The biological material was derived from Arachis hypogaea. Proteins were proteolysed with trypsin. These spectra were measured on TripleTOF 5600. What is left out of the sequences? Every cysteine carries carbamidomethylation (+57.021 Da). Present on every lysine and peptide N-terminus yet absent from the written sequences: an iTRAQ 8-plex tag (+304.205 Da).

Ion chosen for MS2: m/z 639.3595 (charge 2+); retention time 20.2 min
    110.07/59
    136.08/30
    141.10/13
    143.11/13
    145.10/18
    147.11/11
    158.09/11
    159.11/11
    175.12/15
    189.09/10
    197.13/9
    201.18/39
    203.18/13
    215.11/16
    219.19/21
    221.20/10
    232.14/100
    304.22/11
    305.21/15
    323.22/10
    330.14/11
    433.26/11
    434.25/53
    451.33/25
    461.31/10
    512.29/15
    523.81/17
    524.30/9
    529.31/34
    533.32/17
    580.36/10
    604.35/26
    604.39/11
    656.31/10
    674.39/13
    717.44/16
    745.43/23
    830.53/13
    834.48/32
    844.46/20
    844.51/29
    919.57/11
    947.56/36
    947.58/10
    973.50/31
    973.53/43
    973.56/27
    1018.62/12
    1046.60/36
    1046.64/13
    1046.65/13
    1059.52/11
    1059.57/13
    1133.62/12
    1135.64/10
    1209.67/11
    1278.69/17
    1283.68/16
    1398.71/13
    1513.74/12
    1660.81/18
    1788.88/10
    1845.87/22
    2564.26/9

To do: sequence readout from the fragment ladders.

Precursor neutral mass is 1276.704 Da (m/z 639.3595, charge state 2+).

y series, read from the C-terminus, starting from water plus a proton (19.018):
y1 175.12: +156.10 = R
y2 232.14: +57.02 = G
y(n) 674.39: +442.25 = an unassigned stretch
y(n) 745.43: +71.04 = A
From: last y ion; to: whole peptide (MH+); difference: 532.28 = a mass that would fit M + P, or N + N, after taking off the terminal +304.21

b ladder from the N-terminus, baseline proton = 1.007:
b1 434.25: +433.24 = E with the terminal +304.21
b2 533.32: +99.07 = V
b3 604.35: +71.03 = A
b4 717.44: +113.09 = L/I
b5 830.53: +113.09 = L/I
b7 1046.60: +216.07 = a mass that would fit D + T, or E + S
Subtract the last b ion from the whole peptide (MH+, less water): 213.10 = a mass that would fit N + V

What the steps support is EVALL{216.07}GR; they leave the rest open. Read L as L or I.

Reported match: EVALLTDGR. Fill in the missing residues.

216.07: TD, 216.075 by calculation
The peptide's calculated mass is 1276.729 Da.

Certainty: 99%
Fragment assignments: y1-NH3 (158.09), y1 (175.12), y2-NH3 (215.11), y2 (232.14), y3-NH3 (330.14), b1 (434.25), b2 (533.32), b3 (604.35), y6 (674.39), b4 (717.44), y7 (745.43), b5 (830.53), b7 (1046.60)